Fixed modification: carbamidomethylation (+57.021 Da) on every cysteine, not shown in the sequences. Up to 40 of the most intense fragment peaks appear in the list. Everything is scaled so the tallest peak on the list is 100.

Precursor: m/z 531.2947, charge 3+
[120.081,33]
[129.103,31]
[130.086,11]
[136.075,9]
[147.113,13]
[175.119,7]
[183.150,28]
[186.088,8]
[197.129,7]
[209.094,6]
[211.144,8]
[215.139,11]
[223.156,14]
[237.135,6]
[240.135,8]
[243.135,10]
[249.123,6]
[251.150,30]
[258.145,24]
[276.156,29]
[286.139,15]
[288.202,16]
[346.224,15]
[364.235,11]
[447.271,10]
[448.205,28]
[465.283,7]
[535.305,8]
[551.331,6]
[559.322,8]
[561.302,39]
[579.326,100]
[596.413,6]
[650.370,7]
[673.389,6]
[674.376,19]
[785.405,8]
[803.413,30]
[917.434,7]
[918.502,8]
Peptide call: HLLTNPIEILGDEK (confident)
Mods: none | Calculated mass: 1590.8617 Da | Mass error: +0.3 ppm | Cleavages seen: 9 of 13 | Measured neutral mass: 1590.862 Da | Residues the ladder does not order: H1-L2, P6-I7, G11-D12
Fragment matches:
[120.081,33] n/a
[129.103,31] y1-H2O
[130.086,11] y1-NH3
[136.075,9] n/a
[147.113,13] y1
[175.119,7] n/a
[183.150,28] internal-PI-CO
[186.088,8] n/a
[197.129,7] internal-LT-H2O
[209.094,6] n/a
[211.144,8] internal-PI
[215.139,11] internal-LT
[223.156,14] a2
[237.135,6] n/a
[240.135,8] n/a
[243.135,10] internal-IE
[249.123,6] n/a
[251.150,30] b2
[258.145,24] y2-H2O
[276.156,29] y2
[286.139,15] internal-LGD
[288.202,16] n/a
[346.224,15] b3-H2O
[364.235,11] b3
[447.271,10] b4-H2O
[448.205,28] y4
[465.283,7] b4
[535.305,8] n/a
[551.331,6] a5
[559.322,8] n/a
[561.302,39] n/a
[579.326,100] b5
[596.413,6] n/a
[650.370,7] n/a
[673.389,6] n/a
[674.376,19] y6
[785.405,8] y7-H2O
[803.413,30] y7
[917.434,7] n/a
[918.502,8] b8

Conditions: Conditions of this sample: organism: Clostridium kluyveri-dominated enrichment culture; material: cell pellet; medium: mineral medium. Proteolysis: trypsin. Acquired on Q Exactive with HCD.